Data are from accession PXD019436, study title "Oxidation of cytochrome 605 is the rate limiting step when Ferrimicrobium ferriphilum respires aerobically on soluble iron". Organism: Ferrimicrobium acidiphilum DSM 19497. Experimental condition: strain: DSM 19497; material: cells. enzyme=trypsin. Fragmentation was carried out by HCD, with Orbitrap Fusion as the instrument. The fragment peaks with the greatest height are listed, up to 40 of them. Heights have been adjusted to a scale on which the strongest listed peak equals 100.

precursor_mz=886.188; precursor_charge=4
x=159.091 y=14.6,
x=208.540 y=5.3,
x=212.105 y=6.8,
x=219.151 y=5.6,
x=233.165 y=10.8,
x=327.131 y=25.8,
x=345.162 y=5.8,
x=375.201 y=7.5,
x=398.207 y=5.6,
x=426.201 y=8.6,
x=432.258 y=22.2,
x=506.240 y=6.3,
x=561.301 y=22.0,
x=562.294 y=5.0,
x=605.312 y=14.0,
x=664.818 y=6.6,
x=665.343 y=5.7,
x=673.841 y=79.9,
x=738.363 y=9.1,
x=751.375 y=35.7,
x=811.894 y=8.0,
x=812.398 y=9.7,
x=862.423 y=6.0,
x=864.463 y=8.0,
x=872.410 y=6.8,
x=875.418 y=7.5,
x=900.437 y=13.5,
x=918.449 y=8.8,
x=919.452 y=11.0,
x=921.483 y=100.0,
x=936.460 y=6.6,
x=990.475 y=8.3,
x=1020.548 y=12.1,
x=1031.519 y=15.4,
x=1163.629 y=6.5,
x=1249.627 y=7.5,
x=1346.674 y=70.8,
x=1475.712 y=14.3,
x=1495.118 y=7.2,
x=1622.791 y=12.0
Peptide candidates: {"LFNMVETTILDGTQWAVFEPNDVGLW[Trp->Kynurenin]EGVTR": 0.40}
Observed mass: 3540.723 Da
Peaks accounted for:
- 159.091: imm W
- 212.105: internal PN
- 233.165: a2
- 327.131: internal PND
- 345.162: internal NMV
- 375.201: b3
- 426.201: internal PNDV
- 432.258: y4
- 506.240: b4
- 561.301: y5
- 605.312: b5
- 673.841: y12++
- 738.363: y13++
- 751.375: y6
- 811.894: y14++
- 812.398: y14++ M+1
- 864.463: y7
- 918.449: b8-H2O
- 921.483: y8
- 936.460: b8
- 1020.548: y9
- 1031.519: b9-H2O
- 1249.627: y11
- 1346.674: y12
- 1475.712: y13
- 1622.791: y14